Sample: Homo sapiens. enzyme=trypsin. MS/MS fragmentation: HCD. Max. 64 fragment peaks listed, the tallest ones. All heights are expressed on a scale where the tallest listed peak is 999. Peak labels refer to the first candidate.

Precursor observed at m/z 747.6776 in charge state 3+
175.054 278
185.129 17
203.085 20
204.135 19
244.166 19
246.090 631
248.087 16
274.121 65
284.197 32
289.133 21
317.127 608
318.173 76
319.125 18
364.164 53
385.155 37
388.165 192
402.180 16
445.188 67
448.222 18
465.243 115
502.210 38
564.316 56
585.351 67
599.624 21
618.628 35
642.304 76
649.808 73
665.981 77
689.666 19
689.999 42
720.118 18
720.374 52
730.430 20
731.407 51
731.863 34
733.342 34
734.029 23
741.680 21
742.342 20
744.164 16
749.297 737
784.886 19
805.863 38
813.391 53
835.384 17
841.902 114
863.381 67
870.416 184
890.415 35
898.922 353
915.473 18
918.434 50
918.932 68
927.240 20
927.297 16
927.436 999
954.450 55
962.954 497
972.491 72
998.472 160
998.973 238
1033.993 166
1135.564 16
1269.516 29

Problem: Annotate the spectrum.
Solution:
* 244.166 = y2
* 585.351 = y6
* 915.473 = y10
* 972.491 = y11
* 1135.564 = y12
* 649.808 = y13^2+
* 784.886 = y16^2+
* 813.391 = y17^2+
* 841.902 = y18^2+
* 870.416 = y19^2+
* 898.922 = y20^2+
* 927.436 = y21^2+
* 962.954 = y22^2+
* 642.304 = y22^3+
* 998.472 = y23^2+
* 665.981 = y23^3+
* 1033.993 = y24^2+
* 689.666 = y24^3+
* 175.054 = b1
* 246.090 = b2
* 317.127 = b3
* 388.165 = b4
* 445.188 = b5
* 502.210 = b6
* 890.415 = y20-NH3^2+
* 918.434 = y21-H2O^2+
* 918.932 = y21-NH3^2+
* 954.450 = y22-NH3^2+
* 289.133 = a3
* 741.680 = prec-H2O^3+
* 689.999 = y24^3+ M+1
* 998.973 = y23^2+ M+1

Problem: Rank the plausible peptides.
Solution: (+43.01)-MAAAGGGGGGGRYYGGGSEGGRAPK (prob. 0.99)